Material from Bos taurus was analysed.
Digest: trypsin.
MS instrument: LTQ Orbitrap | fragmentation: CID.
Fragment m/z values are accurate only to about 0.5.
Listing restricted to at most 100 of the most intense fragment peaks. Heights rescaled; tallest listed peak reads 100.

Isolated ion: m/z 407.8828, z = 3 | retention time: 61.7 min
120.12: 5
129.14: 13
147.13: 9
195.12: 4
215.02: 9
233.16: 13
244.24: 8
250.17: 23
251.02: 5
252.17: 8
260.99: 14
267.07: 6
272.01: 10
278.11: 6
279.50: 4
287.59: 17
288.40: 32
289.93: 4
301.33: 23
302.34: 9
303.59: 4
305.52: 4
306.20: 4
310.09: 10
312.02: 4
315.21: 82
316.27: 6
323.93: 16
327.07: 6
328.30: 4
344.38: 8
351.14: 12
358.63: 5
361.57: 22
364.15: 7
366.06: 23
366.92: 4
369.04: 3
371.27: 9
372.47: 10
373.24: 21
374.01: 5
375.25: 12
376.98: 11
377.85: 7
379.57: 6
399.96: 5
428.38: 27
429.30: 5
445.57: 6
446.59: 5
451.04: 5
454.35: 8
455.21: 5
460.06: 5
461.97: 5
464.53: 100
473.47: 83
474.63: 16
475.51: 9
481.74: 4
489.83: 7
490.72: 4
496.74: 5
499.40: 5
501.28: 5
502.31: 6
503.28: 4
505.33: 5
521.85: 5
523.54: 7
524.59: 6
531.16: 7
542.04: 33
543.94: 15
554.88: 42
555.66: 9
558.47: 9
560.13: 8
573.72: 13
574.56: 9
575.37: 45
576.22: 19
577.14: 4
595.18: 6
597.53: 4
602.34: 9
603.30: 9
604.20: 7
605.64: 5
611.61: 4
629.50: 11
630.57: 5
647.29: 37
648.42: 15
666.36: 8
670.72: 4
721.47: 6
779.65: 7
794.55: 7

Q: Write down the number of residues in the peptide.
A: 11 residues long.

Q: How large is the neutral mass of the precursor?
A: From (m/z − 1.00728) × 3 we get 1220.627 Da.

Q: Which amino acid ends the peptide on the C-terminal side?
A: K (lysine).

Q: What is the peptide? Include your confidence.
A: KC[+57.0215]GETAFIAPK, very strong, 99%

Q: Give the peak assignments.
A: 147.13 y1 | 244.24 y2 | 315.21 y3 | 428.38 y4 | 575.37 y5 | 288.40 y5++ | 323.93 y6++ | 647.29 b6 | 129.14 y1-H2O | 120.12 immonium F | 429.30 y4 M+1 | 648.42 b6 M+1

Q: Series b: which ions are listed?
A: b6.

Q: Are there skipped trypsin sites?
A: missed=1; after K1.